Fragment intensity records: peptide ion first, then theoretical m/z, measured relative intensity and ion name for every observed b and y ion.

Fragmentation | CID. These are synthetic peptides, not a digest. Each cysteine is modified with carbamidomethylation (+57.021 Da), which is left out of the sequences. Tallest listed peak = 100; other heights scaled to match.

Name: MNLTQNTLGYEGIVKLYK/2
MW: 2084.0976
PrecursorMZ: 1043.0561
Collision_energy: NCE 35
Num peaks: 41
310.176 6 y2
359.175 3 b3
423.260 13 y3
460.222 3 b4
551.355 18 y4
585.332 3 y10^2
588.281 6 b5
641.874 3 y11^2
650.424 20 y5
692.398 2 y12^2
702.324 4 b6
749.419 3 y13^2
763.508 4 y6
803.372 7 b7
813.448 10 y14^2
820.529 41 y7
831.930 3 b15^2
863.972 25 y15^2
888.472 4 b16^2
916.456 10 b8
920.514 28 y16^2
949.572 33 y8
970.003 11 b17^2
973.477 8 b9
977.536 17 y17^2
1112.635 28 y9
1136.541 4 b10
1169.656 100 y10
1265.583 13 b11
1282.741 36 y11
1322.604 1 b12
1383.788 34 y12
1435.689 7 b13
1497.831 45 y13
1534.757 11 b14
1625.890 14 y14
1662.852 5 b15
1726.937 13 y15
1775.936 21 b16
1840.021 2 y16
1938.999 8 b17

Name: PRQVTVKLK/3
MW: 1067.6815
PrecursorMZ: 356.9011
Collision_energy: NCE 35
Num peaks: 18
147.113 42 y1
191.614 15 b3^2
241.148 42 b4^2
244.184 15 y4^2
254.161 23 b2
260.197 23 y2
291.672 69 b5^2
294.708 31 y5^2
341.206 12 b6^2
382.220 50 b3
388.292 38 y3
405.253 31 b7^2
481.288 58 b4
486.322 15 y8^2
487.360 100 y4
582.336 19 b5
588.408 65 y5
681.404 23 b6

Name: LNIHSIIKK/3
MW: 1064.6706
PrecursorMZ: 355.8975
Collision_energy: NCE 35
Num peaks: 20
147.113 5 y1
228.134 25 b2
239.642 3 b4^2
251.192 3 y4^2
275.208 1 y2
283.158 2 b5^2
294.708 8 y5^2
339.700 2 b6^2
341.218 4 b3
363.237 7 y6^2
388.292 7 y3
419.779 100 y7^2
460.290 8 b8^2
476.801 79 y8^2
501.376 2 y4
565.309 2 b5
588.408 4 y5
678.393 1 b6
725.467 1 y6
791.477 1 b7

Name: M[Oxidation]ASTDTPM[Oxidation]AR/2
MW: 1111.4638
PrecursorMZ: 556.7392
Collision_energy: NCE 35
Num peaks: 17
175.119 6 y1
219.080 79 b2
246.156 6 y2
306.112 18 b3
407.159 12 b4
447.703 6 y8^2
483.221 6 y9^2
490.244 91 y4
522.186 50 b5
591.292 68 y5
623.234 29 b6
706.319 44 y6
807.367 85 y7
867.322 6 b8
894.399 100 y8
938.359 6 b9
965.436 9 y9